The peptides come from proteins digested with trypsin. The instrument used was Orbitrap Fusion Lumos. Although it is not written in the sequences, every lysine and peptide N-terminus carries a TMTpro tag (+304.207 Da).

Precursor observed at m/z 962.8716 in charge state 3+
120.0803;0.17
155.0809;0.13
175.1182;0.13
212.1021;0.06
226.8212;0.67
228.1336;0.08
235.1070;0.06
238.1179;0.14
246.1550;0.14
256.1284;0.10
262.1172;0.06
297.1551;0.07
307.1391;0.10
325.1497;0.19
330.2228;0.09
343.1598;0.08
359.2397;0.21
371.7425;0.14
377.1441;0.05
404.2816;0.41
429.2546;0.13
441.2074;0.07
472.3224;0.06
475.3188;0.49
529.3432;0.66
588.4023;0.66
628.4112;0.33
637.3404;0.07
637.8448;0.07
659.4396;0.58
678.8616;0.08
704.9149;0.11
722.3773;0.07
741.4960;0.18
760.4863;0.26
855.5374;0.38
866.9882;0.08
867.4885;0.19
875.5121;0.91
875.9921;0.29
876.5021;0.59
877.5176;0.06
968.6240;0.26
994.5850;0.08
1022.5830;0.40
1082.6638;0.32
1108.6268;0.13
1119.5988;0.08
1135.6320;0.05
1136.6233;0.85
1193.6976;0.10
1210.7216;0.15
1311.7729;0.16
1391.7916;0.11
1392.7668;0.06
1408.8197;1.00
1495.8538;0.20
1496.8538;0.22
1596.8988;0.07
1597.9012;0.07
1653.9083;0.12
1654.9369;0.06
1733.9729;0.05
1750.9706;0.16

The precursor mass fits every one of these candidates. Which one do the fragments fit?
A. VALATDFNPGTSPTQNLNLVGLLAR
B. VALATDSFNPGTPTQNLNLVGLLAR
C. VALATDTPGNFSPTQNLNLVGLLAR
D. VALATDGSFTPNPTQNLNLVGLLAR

A fits best. How many b and y ions match? 27 for A, 20 for B, 21 for C and 20 for D.

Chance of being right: 99%
Labelled peaks:
Imm-F: 120.0803
int. PG: 155.0809
y1: 175.1182
int. NP: 212.1021
int. NL: 228.1336
int. PGT-H2O: 238.1179
y2: 246.1550
int. PGT: 256.1284
int. FN: 262.1172
int. PGTS: 343.1598
y3: 359.2397
int. DFN: 377.1441
b1: 404.2816
int. PTQN: 441.2074
y4: 472.3224
b2: 475.3188
y5: 529.3432
b3: 588.4023
y6: 628.4112
b4: 659.4396
y13^2: 704.9149
y7: 741.4960
b5: 760.4863
y8: 855.5374
y17-H2O^2: 866.9882
b6: 875.5121
y17^2: 875.9921
y9: 968.6240
a7: 994.5850
b7: 1022.5830
y10: 1082.6638
a8: 1108.6268
b8-NH3: 1119.5988
b8: 1136.6233
y11-NH3: 1193.6976
y11: 1210.7216
y12: 1311.7729
y13-NH3: 1391.7916
y13: 1408.8197
y14: 1495.8538
y14 13C: 1496.8538
y15: 1596.8988
y15 13C: 1597.9012
y16: 1653.9083
y17: 1750.9706